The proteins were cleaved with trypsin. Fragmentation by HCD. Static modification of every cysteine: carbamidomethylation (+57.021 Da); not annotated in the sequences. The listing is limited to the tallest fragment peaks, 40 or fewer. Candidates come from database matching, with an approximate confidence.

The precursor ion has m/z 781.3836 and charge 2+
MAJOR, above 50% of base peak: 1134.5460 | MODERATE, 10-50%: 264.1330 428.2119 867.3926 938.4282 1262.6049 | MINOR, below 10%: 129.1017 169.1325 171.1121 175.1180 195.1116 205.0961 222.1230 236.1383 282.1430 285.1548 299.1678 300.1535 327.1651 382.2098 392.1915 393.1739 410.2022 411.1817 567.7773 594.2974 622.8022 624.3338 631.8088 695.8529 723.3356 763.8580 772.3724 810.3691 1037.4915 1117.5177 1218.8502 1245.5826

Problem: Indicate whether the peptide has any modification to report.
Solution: Yes, namely acetylation on the N-terminus.

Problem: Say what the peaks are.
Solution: y1 +R 175.1180, y5 594.2974, y6 +E 723.3356, y7 +S 810.3691, y8 +G 867.3926, y9 +A 938.4282, y10 +V 1037.4915, y11 +P 1134.5460, y11^2+ 567.7773, y12 +Q 1262.6049, y12^2+ 631.8088, y13^2+ +K 695.8529, b2 +(ac)-EK 300.1535, b3 +Q 428.2119, b5 +PV 624.3338, y11-NH3 1117.5177, y12-NH3 1245.5826, y12-H2O^2+ 622.8022, b2-H2O 282.1430, b3-H2O 410.2022, b3-NH3 411.1817, parent-H2O^2+ 772.3724, int(VA) 171.1121

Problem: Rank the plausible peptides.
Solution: (ac)-EKQPVAGSEGAQYR (99%)

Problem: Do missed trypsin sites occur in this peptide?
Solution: 1: after K2.